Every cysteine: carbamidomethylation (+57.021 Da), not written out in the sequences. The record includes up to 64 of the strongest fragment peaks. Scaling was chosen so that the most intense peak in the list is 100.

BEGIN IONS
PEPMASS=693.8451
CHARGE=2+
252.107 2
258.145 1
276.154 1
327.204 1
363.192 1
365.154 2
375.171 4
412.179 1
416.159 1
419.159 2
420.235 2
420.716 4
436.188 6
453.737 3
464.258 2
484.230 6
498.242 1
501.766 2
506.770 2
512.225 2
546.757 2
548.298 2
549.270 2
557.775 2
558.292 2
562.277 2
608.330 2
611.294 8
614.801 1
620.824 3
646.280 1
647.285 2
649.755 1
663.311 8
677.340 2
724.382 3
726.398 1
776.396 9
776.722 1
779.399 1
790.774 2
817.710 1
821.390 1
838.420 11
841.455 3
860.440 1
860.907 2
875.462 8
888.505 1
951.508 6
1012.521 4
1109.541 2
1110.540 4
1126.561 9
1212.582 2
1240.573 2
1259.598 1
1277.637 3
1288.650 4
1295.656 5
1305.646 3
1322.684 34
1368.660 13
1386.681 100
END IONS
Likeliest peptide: M[+15.9949]LNHVLNICEK (0.99)
Calculated monoisotopic mass: 1385.6795 Da
Share of listed intensity explained: 63%
Backbone bonds with an ion: 9 of 10
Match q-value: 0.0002
From protein: N-alpha-acetyltransferase 50 (Naa50, Q6PGB6)
Observed mass: 1385.676 Da
Residues whose order the peaks leave open: M1-L2
Interpreted peaks:
* 276.15 = y(2)+
* 436.19 = y(3)+
* 549.27 = y(4)+
* 663.31 = y(5)+
* 776.40 = y(6)+
* 875.46 = y(7)+
* 1012.52 = y(8)+
* 506.77 = y(8)++
* 1126.56 = y(9)+
* 375.17 = b(3)+
* 512.23 = b(4)+
* 611.29 = b(5)+
* 724.38 = b(6)+
* 838.42 = b(7)+
* 951.51 = b(8)+
* 1240.57 = b(10)+
* 258.15 = y(2)-H2O+
* 419.16 = y(3)-NH3+
* 646.28 = y(5)-NH3+
* 1109.54 = y(9)-NH3+
* 821.39 = b(7)-NH3+
* 484.23 = a(4)+
* 1212.58 = a(10)+
* 1386.68 = p+
* 327.20 = int. VLN
* 464.26 = int. LNHV

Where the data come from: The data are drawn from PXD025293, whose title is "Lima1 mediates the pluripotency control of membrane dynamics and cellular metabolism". Sample: Mus musculus. Conditions of this sample: treatment: proximity-dependent biotinylation of Lima1 interactors; extract: anti-biotin antibody enrichment of biotinylated peptides. Cleavage enzyme: trypsin. The experiment used timsTOF Pro as its mass spectrometer. Note that fragments of known charge are reported as if singly charged.